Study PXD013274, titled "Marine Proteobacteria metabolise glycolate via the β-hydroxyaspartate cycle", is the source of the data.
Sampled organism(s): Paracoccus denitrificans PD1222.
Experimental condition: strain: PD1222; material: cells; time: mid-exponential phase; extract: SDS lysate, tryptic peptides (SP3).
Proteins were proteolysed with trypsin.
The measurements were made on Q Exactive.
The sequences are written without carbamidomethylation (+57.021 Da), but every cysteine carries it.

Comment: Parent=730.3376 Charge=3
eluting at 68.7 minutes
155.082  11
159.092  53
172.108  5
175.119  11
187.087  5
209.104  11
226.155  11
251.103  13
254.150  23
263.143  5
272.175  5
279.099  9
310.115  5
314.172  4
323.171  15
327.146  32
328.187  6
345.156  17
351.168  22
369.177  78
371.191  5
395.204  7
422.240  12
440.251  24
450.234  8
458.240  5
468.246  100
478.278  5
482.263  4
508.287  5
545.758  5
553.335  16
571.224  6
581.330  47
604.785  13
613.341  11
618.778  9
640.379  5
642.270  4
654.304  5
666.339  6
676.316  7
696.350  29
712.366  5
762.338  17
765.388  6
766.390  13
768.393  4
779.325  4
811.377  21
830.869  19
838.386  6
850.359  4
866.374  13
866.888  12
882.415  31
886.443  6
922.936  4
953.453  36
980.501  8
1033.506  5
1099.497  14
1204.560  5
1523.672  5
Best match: GTWLAHGDFGGHAADGMLGYR
Confidence: 0.99
Modifications: none; Calculated monoisotopic mass: 2187.9909 Da; Share of listed intensity explained: 39%; Organism: Paracoccus denitrificans
Annotation:
- y1, 175.119
- y3, 395.204
- y4, 508.287
- y6, 696.350
- y7, 811.377
- y8, 882.415
- y9, 953.453
- y10^2, 545.758
- y12, 1204.560
- y13^2, 676.316
- y15, 1523.672
- y15^2, 762.338
- y16^2, 830.869
- y18^2, 922.936
- b3, 345.156
- b4, 458.240
- b6, 666.339
- b8, 838.386
- b11, 1099.497
- b12^2, 618.778
- b13^2, 654.304
- b3-18, 327.146
- internal-HGD, 310.115
- imm(W), 159.092